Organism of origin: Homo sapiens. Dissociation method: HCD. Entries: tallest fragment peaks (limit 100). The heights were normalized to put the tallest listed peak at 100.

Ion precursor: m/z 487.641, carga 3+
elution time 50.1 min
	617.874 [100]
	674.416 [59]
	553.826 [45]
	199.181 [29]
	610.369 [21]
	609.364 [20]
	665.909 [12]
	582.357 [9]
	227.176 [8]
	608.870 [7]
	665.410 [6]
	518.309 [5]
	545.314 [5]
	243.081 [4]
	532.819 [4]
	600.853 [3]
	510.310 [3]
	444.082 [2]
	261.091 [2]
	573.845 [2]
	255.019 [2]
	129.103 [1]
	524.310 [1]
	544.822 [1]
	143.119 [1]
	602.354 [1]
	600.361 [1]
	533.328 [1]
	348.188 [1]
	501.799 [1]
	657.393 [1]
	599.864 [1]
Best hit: ILAVLYRRKNSK, fairly confident
Chemical formula: C66H117N21O16
Monoisotopic mass: 1459.8987 Da
Intensity explained: 72%
Cleavages seen: 5 of 11
From protein: Myelin protein zero-like protein 1 (MPZL1, O95297)
Protein positions: 186-197
Protein's organism: Homo sapiens
Neutral mass: 1459.901 Da
Residues whose order the peaks leave open: L5-K9, N10-K12
Fragment ions: 348.19 -> y3, 532.82 -> y8(2+), 582.36 -> y9(2+), 617.87 -> y10(2+), 674.42 -> y11(2+), 227.18 -> b2, 129.10 -> y1-H2O, 524.31 -> y8-NH3(2+), 573.85 -> y9-NH3(2+), 608.87 -> y10-H2O(2+), 609.36 -> y10-NH3(2+), 665.41 -> y11-H2O(2+), 665.91 -> y11-NH3(2+), 199.18 -> a2